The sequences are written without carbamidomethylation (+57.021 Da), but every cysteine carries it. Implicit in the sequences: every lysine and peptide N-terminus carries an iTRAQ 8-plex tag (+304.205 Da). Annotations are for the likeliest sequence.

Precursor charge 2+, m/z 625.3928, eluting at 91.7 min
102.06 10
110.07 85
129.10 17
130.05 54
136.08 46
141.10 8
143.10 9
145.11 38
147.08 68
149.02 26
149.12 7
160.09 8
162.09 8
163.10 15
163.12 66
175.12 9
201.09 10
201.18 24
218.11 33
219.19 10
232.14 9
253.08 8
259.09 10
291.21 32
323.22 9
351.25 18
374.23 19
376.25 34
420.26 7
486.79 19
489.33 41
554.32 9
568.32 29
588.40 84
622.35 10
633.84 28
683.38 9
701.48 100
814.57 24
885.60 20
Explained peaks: 130.05: y1-NH3; 147.08: y1; 201.09: y2-NH3; 218.11: y2; 376.25: b1; 489.33: b2; 588.40: b3; 701.48: b4; 814.57: b5; 885.60: b6
Peptide call: ALVLIAFAQ
Conf.: very high, 99%
Mods: only the fixed ones
Molecular formula: C53[13C]7H100N13[15N]O14
Calculated mass: 1248.7749 Da
Precursor error: -3.1 ppm
Organism: Homo sapiens
Measured neutral mass: 1248.771 Da
Stretches of unproven order: none

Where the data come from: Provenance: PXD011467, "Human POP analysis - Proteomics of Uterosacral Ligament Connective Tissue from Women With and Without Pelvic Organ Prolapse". Biological source: Homo sapiens. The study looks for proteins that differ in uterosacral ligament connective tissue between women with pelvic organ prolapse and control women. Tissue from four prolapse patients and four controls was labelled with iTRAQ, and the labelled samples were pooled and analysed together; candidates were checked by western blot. The sample: material: uterosacral ligament connective tissue. The protease used was trypsin. The mass spectrometer was Q Exactive.